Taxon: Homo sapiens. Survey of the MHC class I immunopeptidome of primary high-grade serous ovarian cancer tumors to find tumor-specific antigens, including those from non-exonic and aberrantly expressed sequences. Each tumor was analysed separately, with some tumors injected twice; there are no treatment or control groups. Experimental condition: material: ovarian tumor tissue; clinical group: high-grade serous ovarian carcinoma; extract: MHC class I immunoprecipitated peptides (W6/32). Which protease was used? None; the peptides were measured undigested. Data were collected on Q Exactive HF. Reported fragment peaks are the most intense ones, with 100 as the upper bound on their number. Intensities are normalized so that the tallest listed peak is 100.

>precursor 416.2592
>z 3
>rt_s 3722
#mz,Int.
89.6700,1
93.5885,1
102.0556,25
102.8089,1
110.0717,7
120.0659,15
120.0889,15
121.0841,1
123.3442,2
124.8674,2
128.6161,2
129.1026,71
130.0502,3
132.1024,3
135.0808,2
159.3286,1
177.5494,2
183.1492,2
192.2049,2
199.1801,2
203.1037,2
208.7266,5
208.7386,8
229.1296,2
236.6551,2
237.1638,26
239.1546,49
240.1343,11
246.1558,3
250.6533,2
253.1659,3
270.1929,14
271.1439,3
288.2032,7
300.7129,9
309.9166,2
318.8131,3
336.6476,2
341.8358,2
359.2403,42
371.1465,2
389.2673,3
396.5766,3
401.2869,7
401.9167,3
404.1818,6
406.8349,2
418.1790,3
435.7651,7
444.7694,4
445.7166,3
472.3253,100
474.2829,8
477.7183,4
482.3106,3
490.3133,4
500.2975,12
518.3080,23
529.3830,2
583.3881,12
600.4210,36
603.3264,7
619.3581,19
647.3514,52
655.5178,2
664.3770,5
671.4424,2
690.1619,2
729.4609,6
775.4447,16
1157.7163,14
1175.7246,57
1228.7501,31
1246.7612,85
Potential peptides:
- RLFTEKILRA (confident)
PTMs: none; Formula: C57H99N17O14; Calculated monoisotopic mass: 1245.7557 Da; Cleavages seen: 7 of 9; Protein match: Little elongation complex subunit 2 (ICE2, Q659A1); Location: 172-181; Taxon: Homo sapiens; Precursor neutral mass: 1245.756 Da; Order not fixed by the main ion series: R1-L2, F3-T4
Peak labels:
* 246.1558 = y2
* 359.2403 = y3
* 472.3253 = y4
* 600.4210 = y5
* 300.7129 = y5^2
* 729.4609 = y6
* 270.1929 = b2
* 518.3080 = b4
* 647.3514 = b5
* 775.4447 = b6
* 444.7694 = b7^2
* 1157.7163 = b9
* 229.1296 = y2-NH3
* 583.3881 = y5-NH3
* 253.1659 = b2-NH3
* 500.2975 = b4-H2O
* 250.6533 = b4-H2O^2
* 435.7651 = b7-H2O^2
* 389.2673 = a3
* 490.3133 = a4
* 619.3581 = a5
* 1246.7612 = p
* 102.0556 = immonium E